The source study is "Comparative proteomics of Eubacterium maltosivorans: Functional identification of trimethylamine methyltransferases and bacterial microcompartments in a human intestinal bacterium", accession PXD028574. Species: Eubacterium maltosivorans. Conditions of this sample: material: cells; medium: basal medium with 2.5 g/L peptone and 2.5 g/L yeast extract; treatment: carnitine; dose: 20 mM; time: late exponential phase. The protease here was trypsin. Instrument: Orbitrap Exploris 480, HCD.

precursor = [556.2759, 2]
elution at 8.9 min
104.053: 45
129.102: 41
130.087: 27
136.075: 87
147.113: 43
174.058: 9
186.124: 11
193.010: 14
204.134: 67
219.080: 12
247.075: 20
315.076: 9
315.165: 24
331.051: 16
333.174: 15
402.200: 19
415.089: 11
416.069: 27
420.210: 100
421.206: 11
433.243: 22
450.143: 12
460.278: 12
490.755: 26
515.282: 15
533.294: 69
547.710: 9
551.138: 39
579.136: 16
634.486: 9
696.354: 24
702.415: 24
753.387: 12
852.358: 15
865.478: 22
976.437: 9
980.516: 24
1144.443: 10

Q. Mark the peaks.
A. 147.11: y1; 460.28: y4; 702.42: y6; 865.48: y7; 433.24: y7++; 980.52: y8; 490.76: y8++; 247.08: b2; 852.36: b7; 129.10: y1-H2O; 130.09: y1-NH3; 219.08: a2; 104.05: M immonium; 136.08: Y immonium

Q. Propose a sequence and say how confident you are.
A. MDYNKEALK (secure)